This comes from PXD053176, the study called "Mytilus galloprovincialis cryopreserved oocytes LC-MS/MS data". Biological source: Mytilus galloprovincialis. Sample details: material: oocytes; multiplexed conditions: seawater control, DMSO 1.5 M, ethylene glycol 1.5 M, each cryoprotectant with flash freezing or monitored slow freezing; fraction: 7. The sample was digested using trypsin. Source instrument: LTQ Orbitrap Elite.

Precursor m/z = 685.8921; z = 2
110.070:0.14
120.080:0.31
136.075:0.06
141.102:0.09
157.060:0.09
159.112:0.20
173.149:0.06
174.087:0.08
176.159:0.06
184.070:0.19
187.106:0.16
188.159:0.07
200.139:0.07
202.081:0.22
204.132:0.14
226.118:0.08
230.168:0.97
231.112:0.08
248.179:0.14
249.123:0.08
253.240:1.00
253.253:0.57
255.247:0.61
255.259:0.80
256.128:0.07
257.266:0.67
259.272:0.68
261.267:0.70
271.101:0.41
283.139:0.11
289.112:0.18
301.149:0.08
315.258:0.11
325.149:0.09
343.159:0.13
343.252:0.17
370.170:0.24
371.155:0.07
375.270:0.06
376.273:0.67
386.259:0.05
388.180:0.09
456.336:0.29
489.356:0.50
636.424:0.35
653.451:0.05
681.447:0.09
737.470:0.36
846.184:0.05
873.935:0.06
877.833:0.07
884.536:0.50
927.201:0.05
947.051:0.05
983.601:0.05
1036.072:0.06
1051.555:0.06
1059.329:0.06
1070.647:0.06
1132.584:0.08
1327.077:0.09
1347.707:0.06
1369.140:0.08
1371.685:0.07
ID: VSNSVFTFLK[TMT6plex]
ID confidence: 99%
Molecular formula: C62[13C]4H104N13[15N]O17
Precursor mass error: -8.2 ppm
Intensity explained: 38%
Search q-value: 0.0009
From protein: NADH dehydrogenase [ubiquinone] 1 alpha subcomplex assembly factor 3 (MGAL_10B055241, A0A8B6GN51)
Taxon: Mytilus galloprovincialis
Identified fragments:
mz,ion
376.273,y1
489.356,y2
636.424,y3
737.470,y4
884.536,y5
983.601,y6
1070.647,y7
187.106,b2
301.149,b3
388.180,b4
283.139,b3-H2O
370.170,b4-H2O
371.155,b4-NH3
159.112,a2
271.101,int. SNS-H2O
289.112,int. SNS
120.080,immonium F
230.168,intact tag